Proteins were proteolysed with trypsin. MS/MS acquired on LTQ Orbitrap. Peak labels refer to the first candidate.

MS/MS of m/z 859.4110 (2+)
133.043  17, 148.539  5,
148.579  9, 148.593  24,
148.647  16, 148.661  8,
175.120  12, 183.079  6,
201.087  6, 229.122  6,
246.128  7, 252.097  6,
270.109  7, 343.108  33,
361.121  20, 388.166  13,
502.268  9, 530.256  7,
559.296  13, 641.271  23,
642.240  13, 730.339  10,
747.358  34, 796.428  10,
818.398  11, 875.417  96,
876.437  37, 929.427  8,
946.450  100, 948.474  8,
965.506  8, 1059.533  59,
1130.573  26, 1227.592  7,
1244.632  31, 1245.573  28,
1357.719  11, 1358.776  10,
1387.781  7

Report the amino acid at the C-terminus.
Arginine, symbol R.

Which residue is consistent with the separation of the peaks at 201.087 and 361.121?
A gap of 160.034 fits cysteine (C) with carbamidomethylation, residue mass 160.031.

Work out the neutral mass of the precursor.
Using (m/z − 1.00728) × 2, the mass is 1716.807 Da.

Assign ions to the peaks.
175.120: y1 +R
502.268: y5
559.296: y6 +G
747.358: y8 +GM
818.398: y9 +A
875.417: y10 +G
946.450: y11 +A
1059.533: y12 +L
1130.573: y13 +A
1244.632: y14 +N
1357.719: y15 +L
201.087: b2 +EA
361.121: b3 +C(+57.02)
730.339: y8-NH3
929.427: y11-NH3
1227.592: y14-NH3
183.079: b2-H2O
343.108: b3-H2O
641.271: b6-H2O
388.166: int(C(+57.02)LN)
133.043: imm C(cam)

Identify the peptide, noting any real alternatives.
EAC(+57.02)LNALAGAGMGAAGQR
Reliability: 0.99
Not ruled out: none found

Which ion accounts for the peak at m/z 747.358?
The m/z 747.358 peak is y8, meaning the last 8 residues (GMGAAGQR), charge 1+.